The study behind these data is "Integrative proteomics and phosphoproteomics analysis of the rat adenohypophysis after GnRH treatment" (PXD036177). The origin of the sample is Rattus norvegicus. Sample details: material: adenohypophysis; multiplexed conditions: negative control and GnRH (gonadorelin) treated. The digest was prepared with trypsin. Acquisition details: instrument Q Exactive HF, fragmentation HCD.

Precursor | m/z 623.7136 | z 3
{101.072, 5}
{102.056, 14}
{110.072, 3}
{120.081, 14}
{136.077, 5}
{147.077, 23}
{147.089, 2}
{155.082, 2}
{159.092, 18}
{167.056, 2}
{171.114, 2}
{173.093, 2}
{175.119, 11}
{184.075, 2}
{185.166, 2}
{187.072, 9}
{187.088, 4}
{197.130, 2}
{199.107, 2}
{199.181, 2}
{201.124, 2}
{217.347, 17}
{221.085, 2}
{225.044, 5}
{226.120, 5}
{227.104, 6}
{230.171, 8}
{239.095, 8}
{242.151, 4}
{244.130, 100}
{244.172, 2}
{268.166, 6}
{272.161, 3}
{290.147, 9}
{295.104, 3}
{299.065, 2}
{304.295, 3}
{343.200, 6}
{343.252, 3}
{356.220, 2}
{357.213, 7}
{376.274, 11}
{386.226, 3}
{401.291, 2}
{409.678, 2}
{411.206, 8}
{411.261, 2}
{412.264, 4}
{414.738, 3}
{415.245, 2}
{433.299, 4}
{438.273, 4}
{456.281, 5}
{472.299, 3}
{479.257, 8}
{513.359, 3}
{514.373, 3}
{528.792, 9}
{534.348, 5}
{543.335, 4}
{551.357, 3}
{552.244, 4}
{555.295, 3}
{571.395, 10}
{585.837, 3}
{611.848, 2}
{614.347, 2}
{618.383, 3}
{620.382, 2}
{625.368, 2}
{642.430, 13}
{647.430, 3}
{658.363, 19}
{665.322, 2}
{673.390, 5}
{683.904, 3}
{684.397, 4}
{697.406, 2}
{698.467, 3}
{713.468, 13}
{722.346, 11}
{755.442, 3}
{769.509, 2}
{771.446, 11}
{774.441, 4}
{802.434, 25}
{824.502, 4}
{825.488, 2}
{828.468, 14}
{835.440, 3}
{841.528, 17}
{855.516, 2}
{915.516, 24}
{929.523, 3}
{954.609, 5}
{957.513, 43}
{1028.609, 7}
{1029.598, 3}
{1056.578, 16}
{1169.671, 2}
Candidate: [TMT6plex]-ILGC[Carbamidomethyl]ELIQAAGILLR
Probability correct: 0.99
Modified residues: a TMT 6/10/11-plex tag on the N-terminus and carbamidomethylation on C4 | Formula: C81[13C]4H150N21[15N]O22S | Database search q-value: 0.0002 | Order not fixed by the main ion series: L2-G3
Peak annotations: 175.119 y1 | 401.291 y3 | 514.373 y4 | 571.395 y5 | 642.430 y6 | 713.468 y7 | 841.528 y8 | 954.609 y9 | 534.348 y10^2+ | 343.252 b1 | 513.359 b3 | 673.390 b4 | 802.434 b5 | 915.516 b6 | 1028.609 b7 | 824.502 y8-NH3 | 774.441 a5 | 242.151 AGI internal | 356.220 ELI internal | 101.072 imm(Q) | 102.056 imm(E) | 230.171 tag ion